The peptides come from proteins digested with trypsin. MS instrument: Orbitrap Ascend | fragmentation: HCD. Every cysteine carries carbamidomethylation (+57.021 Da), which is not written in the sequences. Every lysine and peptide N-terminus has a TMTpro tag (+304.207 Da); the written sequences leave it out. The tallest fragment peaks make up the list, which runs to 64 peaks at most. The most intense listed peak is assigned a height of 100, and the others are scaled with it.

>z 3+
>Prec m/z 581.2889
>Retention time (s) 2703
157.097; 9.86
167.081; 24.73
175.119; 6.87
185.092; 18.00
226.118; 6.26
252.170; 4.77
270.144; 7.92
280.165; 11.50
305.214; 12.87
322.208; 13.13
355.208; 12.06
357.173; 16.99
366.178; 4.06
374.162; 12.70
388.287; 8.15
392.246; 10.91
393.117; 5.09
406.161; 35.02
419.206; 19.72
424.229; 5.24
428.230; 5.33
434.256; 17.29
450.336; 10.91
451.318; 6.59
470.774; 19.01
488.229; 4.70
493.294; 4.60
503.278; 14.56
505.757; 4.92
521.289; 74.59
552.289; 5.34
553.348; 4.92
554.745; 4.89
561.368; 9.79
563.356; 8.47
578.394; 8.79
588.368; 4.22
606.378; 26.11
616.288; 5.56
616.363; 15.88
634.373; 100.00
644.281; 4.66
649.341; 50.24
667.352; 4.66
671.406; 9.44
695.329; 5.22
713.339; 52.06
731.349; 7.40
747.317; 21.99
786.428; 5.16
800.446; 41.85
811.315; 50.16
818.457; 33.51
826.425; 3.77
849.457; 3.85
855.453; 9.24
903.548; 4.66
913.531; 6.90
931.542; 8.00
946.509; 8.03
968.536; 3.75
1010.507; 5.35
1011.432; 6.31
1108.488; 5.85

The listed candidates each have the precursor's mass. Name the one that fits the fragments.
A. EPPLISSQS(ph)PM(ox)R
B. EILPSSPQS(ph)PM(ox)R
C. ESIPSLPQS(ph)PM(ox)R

C

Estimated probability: 99%
Identified fragments: 157.10 = PS-CO internal, 167.08 = PS-H2O internal, 175.12 = y1, 185.09 = PS internal, 226.12 = PQ internal, 305.21 = cleaved tag, 355.21 = y3-CH4SO, 357.17 = y6-H3PO4 2+, 374.16 = y6-CH4SO 2+, 393.12 = PQS(ph) internal, 406.16 = y6 2+, 419.21 = y3, 434.26 = b1, 488.23 = y4-H3PO4, 493.29 = a2, 503.28 = b2-H2O, 505.76 = y9-H3PO4 2+, 521.29 = b2, 554.75 = y9 2+, 606.38 = a3, 616.29 = y5-H3PO4, 616.36 = b3-H2O, 634.37 = b3, 713.34 = y6-H3PO4, 747.32 = y6-CH4SO, 800.45 = b5-H2O, 811.32 = y6, 818.46 = b5, 826.43 = y7-H3PO4, 903.55 = a6, 913.53 = b6-H2O, 931.54 = b6, 1010.51 = y9-H3PO4, 1011.43 = y8, 1108.49 = y9